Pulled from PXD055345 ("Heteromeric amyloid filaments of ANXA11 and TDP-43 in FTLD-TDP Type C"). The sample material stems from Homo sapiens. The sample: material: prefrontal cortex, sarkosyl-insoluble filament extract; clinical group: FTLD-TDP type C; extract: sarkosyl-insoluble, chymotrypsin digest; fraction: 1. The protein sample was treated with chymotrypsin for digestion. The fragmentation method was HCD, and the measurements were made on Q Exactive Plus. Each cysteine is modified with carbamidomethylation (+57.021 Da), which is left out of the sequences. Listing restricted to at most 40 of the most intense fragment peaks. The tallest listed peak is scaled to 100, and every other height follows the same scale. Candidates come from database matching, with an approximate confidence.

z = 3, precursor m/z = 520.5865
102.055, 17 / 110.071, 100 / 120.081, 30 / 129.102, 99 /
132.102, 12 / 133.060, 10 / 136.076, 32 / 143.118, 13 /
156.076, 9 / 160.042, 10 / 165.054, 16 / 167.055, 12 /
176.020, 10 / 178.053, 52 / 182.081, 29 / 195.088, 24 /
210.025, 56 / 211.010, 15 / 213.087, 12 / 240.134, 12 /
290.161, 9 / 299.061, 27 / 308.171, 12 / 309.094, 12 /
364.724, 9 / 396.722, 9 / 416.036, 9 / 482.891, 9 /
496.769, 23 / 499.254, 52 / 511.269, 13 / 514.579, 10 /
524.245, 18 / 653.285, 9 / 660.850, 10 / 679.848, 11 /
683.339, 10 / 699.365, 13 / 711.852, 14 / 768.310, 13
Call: HGITDEDM(ox)QRKTL
Conf.: 99%
Lower-ranked matches: nothing close
Modified residues: oxidation on M8 | Molecular formula: C63H106N20O24S | Theoretical neutral mass: 1558.7410 Da | Cleavages seen: 7 of 12 | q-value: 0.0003 | Observed mass: 1558.738 Da
Annotated peaks:
  132.102 y1
  396.722 y6(2+)
  683.339 y11(2+)
  711.852 y12(2+)
  195.088 b2
  308.171 b3
  524.245 b5
  653.285 b6
  768.310 b7
  364.724 y6-64(2+)
  679.848 y12-64(2+)
  290.161 b3-18
  499.254 parent-64(3+)
  514.579 parent-18(3+)
  102.055 imm. E
  110.071 imm. H